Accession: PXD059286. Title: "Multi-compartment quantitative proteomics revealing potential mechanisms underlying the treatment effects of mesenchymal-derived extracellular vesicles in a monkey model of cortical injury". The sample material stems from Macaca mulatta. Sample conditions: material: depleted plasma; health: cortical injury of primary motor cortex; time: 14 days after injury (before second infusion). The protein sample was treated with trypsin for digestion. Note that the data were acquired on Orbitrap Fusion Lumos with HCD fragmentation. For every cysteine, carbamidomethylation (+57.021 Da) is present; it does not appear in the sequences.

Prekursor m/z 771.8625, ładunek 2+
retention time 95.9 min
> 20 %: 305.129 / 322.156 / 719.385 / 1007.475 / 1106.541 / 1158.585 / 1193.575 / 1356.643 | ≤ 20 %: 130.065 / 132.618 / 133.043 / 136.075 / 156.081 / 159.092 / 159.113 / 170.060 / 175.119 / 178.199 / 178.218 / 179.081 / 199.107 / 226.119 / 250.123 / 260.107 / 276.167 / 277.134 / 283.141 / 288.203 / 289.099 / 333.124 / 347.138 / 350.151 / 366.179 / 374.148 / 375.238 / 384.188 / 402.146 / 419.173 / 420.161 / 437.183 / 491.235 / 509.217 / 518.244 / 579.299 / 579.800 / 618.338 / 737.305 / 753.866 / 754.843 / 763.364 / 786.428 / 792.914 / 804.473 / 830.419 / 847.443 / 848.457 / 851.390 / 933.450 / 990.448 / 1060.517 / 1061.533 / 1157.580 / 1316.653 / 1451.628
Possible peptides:
- WYSVCQTGWSLR [99%]
PTMs: only the fixed ones | Molecular formula: C70H99N19O19S | Theoretical neutral mass: 1541.7085 Da | Precursor error: +1.2 ppm | Backbone bonds with an ion: 10 of 11 | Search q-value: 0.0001 | Order not fixed by the main ion series: G8-W9
Ions assigned: 133.043 = immonium C(cam), 136.075 = immonium Y, 159.092 = immonium W, 175.119 = y1, 260.107 = VC internal, 288.203 = y2, 289.099 = CQ internal, 322.156 = a2, 347.138 = SVC internal, 350.151 = b2, 375.238 = y3, 419.173 = b3-18, 437.183 = b3, 518.244 = b4-18, 618.338 = y5, 719.385 = y6, 830.419 = y7-17, 847.443 = y7, 990.448 = y8-17, 1007.475 = y8, 1106.541 = y9, 1193.575 = y10, 1356.643 = y11